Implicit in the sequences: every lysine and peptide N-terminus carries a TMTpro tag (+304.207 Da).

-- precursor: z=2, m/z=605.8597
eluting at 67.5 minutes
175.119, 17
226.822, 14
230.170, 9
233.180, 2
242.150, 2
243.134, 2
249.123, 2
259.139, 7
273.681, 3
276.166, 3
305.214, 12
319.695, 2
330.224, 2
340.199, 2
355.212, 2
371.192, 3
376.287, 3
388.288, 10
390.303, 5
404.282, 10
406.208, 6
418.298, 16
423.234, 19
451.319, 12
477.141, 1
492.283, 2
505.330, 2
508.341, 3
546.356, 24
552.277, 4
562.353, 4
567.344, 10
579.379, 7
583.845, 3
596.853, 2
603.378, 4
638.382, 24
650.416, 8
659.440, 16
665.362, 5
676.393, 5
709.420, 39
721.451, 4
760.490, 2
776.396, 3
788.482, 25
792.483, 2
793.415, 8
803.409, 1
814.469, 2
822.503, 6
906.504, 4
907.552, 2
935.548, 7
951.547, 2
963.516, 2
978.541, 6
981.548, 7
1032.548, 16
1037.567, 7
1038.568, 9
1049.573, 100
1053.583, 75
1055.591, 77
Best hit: LQIEFTR [99%]
PTMs: only the fixed ones
Formula: C49[13C]7H92N12[15N]2O15
Mass error: +0.5 ppm
Matched intensity: 27%
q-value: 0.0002
Protein: Outer membrane protein beta-barrel domain-containing protein (Bd3226, Q6MID6)
Location: 171-177
Observed mass: 1209.705 Da
Order not fixed by the main ion series: none
Peak annotations:
175.119, 17 y1
226.822, 14 ?
230.170, 9 ?
233.180, 2 ?
242.150, 2 ?
243.134, 2 ?
249.123, 2 ?
259.139, 7 y2-NH3
273.681, 3 ?
276.166, 3 y2
305.214, 12 tag ion
319.695, 2 ?
330.224, 2 ?
340.199, 2 ?
355.212, 2 ?
371.192, 3 internal QIE
376.287, 3 ?
388.288, 10 ?
390.303, 5 a1
404.282, 10 ?
406.208, 6 y3-NH3
418.298, 16 b1
423.234, 19 y3
451.319, 12 ?
477.141, 1 ?
492.283, 2 ?
505.330, 2 ?
508.341, 3 ?
546.356, 24 b2
552.277, 4 y4
562.353, 4 ?
567.344, 10 ?
579.379, 7 ?
583.845, 3 ?
596.853, 2 parent-H2O^2+
603.378, 4 ?
638.382, 24 ?
650.416, 8 ?
659.440, 16 b3
665.362, 5 y5
676.393, 5 ?
709.420, 39 ?
721.451, 4 ?
760.490, 2 a4
776.396, 3 y6-NH3
788.482, 25 b4
792.483, 2 ?
793.415, 8 y6
803.409, 1 ?
814.469, 2 ?
822.503, 6 ?
906.504, 4 ?
907.552, 2 a5
935.548, 7 b5
951.547, 2 ?
963.516, 2 ?
978.541, 6 ?
981.548, 7 ?
1032.548, 16 ?
1037.567, 7 ?
1038.568, 9 ?
1049.573, 100 ?
1053.583, 75 ?
1055.591, 77 ?
Probably mixed in: VYAAIEAGDKAAAQK/4 at m/z 605.36, with y1 451.319, b2 567.344, y2 579.379, b3 638.382, y3 650.416, b4 709.420, y4 721.451, b5 822.503, b6 951.547

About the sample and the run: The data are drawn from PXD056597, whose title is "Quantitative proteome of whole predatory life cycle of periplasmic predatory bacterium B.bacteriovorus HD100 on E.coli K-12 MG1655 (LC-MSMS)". Species: Bdellovibrio bacteriovorus HD100. The sample: strain: HD100 and K-12 MG1655; material: cell pellet; genotype: wild type; medium: Ca/HEPES buffer. The proteins were cleaved with trypsin. For these measurements the instrument was Orbitrap Fusion Lumos.